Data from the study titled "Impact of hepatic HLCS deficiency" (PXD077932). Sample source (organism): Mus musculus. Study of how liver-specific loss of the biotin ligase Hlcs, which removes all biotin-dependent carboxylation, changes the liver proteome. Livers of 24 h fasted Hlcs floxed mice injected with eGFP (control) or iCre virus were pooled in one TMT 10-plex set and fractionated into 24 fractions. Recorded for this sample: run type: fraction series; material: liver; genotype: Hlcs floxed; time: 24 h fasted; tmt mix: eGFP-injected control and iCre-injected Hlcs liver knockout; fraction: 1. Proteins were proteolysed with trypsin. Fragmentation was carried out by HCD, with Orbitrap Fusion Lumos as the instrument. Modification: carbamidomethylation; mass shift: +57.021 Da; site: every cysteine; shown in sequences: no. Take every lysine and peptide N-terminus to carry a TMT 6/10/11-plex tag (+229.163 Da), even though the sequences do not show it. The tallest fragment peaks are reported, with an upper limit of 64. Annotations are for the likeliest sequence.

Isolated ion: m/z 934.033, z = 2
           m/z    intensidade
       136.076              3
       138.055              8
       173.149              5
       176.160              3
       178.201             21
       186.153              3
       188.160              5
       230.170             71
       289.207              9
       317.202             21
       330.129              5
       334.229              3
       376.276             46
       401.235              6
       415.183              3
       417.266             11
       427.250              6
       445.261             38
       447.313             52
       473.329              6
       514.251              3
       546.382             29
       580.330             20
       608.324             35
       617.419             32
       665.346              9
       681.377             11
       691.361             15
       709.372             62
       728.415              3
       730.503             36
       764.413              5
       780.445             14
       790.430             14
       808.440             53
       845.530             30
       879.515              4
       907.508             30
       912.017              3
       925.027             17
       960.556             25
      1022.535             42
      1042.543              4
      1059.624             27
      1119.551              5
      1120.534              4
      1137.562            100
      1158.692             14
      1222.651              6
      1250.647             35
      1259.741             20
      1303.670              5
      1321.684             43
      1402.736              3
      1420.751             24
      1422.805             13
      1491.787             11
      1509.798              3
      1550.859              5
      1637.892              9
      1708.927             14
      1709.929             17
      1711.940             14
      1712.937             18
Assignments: [(136.076, "imm(Y)"), (230.170, "cleaved tag"), (289.207, "a1"), (317.202, "b1"), (330.129, "internal VDD"), (376.276, "y1"), (415.183, "internal DDIA"), (417.266, "a2"), (427.250, "b2-H2O"), (445.261, "b2"), (447.313, "y2"), (546.382, "y3"), (580.330, "a3"), (608.324, "b3"), (617.419, "y4"), (681.377, "a4"), (691.361, "b4-H2O"), (709.372, "b4"), (730.503, "y5"), (780.445, "a5"), (790.430, "b5-H2O"), (808.440, "b5"), (845.530, "y6"), (879.515, "a6"), (907.508, "b6"), (925.027, "p-H2O^2"), (960.556, "y7"), (1022.535, "b7"), (1059.624, "y8"), (1119.551, "b8-H2O"), (1120.534, "b8-NH3"), (1137.562, "b8"), (1158.692, "y9"), (1222.651, "a9"), (1250.647, "b9"), (1259.741, "y10"), (1303.670, "b10-H2O"), (1321.684, "b10"), (1402.736, "b11-H2O"), (1420.751, "b11"), (1422.805, "y11"), (1491.787, "b12"), (1550.859, "y12")]
Call: SQYTVVDDIAVAK [almost certain]
Modifications: only the fixed ones | Theoretical neutral mass: 1866.0504 Da | Share of listed intensity explained: 87% | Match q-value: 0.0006 | Species: Mus musculus | Neutral mass: 1866.051 Da